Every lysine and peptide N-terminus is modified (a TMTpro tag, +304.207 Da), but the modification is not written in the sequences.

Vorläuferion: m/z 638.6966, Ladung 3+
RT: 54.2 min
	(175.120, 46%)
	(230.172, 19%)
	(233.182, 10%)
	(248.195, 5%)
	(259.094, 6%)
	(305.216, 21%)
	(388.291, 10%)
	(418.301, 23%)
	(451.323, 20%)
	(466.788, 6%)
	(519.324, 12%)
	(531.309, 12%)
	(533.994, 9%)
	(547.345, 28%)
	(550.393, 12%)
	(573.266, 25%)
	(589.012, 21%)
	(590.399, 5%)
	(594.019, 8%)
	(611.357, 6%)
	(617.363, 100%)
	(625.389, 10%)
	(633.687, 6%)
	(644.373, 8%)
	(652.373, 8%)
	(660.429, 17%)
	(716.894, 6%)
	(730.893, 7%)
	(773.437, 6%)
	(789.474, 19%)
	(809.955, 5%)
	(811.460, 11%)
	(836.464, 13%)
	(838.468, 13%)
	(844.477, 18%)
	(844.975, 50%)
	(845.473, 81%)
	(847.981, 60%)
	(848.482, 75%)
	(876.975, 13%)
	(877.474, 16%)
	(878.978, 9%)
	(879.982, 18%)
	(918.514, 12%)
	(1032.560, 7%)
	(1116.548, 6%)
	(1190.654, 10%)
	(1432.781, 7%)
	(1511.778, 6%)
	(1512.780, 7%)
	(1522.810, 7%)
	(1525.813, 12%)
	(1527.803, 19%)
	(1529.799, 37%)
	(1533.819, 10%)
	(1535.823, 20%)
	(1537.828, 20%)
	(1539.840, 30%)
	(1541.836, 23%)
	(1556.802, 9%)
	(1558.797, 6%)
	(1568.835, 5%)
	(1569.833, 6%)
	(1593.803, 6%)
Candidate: LELEENQM[Oxidation]KR
Estimated confidence: fairly confident, 90%
Next best: none found
Matched intensity: 26%
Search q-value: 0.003
Protein's organism: Mus musculus
Precursor neutral mass: 1913.068 Da
What each peak is:
ion	m/z
y1+	175.12
cleaved tag	305.22
b1+	418.30
b2+	547.35
y2-NH3+	590.40
precursor-CH4SO+++	617.36
b3+	660.43
b4+	789.47
b5+	918.51
b6+	1032.56
y7-CH4SO+	1190.65
y9-CH4SO+	1432.78

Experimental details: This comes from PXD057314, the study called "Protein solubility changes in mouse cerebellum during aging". This sample is of Mus musculus origin. The sample: run type: fraction series; material: cerebellum; fraction: 64. Digest: trypsin. Spectra were recorded on Orbitrap Exploris 480 using HCD fragmentation.